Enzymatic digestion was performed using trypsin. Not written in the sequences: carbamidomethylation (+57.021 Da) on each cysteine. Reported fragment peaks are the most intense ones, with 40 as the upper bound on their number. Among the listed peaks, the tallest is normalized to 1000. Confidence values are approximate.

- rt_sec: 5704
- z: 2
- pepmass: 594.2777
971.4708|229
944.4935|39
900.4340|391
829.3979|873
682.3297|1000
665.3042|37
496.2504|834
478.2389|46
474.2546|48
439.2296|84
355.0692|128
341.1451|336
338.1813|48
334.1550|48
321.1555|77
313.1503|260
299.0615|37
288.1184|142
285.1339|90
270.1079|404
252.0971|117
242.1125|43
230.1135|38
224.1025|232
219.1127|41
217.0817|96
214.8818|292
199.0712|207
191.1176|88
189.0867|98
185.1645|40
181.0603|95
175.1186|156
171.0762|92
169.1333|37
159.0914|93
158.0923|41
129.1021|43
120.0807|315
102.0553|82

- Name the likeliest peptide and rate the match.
  ESAAFWGTYR
Reliability: 99%

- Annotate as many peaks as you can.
  - 682.3297: y5
- 829.3979: y6
- 496.2504: y4
- 270.1079: b3-H2O
- 900.4340: y7
- 341.1451: b4-H2O
- 120.0807: immonium F
- 971.4708: y8
- 199.0712: b2-H2O
- 175.1186: y1
- 288.1184: b3
- 189.0867: a2
- 217.0817: b2
- 159.0914: immonium W
- 191.1176: internal AF-CO
- 439.2296: y3
- 102.0553: a1
- 321.1555: y2-NH3
- 338.1813: y2
- 334.1550: internal FW
- 478.2389: y4-H2O
- 158.0923: y1-NH3
- 219.1127: internal AF
- 230.1135: internal SAA
- 665.3042: y5-NH3